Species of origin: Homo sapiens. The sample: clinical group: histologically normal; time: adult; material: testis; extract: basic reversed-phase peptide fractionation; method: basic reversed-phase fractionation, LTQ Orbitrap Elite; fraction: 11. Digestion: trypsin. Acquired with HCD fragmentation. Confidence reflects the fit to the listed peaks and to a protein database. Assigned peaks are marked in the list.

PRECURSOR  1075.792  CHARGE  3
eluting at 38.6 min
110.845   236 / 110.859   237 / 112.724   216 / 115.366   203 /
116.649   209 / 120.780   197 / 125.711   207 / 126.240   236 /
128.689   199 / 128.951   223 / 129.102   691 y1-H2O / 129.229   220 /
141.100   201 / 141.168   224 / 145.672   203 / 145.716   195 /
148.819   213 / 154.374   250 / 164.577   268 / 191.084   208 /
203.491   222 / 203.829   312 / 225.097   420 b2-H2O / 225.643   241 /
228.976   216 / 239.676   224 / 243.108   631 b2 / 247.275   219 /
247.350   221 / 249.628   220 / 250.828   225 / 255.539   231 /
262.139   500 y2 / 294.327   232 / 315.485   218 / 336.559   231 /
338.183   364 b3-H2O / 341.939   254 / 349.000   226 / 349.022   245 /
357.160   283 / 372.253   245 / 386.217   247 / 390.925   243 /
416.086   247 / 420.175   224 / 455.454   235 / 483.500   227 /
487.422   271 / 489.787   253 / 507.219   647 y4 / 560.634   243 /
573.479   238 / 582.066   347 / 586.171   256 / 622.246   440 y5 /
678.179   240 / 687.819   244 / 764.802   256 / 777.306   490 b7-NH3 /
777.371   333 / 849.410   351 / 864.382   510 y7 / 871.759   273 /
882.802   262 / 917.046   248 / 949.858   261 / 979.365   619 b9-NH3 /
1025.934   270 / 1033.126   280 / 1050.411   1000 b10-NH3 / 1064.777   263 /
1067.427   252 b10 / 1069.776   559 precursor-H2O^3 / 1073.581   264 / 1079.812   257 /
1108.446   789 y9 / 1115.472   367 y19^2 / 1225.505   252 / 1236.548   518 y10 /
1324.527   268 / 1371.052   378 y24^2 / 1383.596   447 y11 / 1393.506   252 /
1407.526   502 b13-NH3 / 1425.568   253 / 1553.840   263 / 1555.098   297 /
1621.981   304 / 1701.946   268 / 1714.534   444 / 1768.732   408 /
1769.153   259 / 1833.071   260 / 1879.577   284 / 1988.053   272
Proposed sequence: QNLEGDHSDAPMETETSFKN[Deamidated]ENKDNMDK
Match confidence: very likely, 85%
PTMs: deamidation on N20
Formula: C130H201N37O55S2
Monoisotopic mass: 3224.3510 Da
Backbone bonds with an ion: 11 of 27
Stretches of unproven order: Q1-N2, L3-E4, G5-D9, P11-S17, N20-E21, N22-K23, N25-M26, D27-K28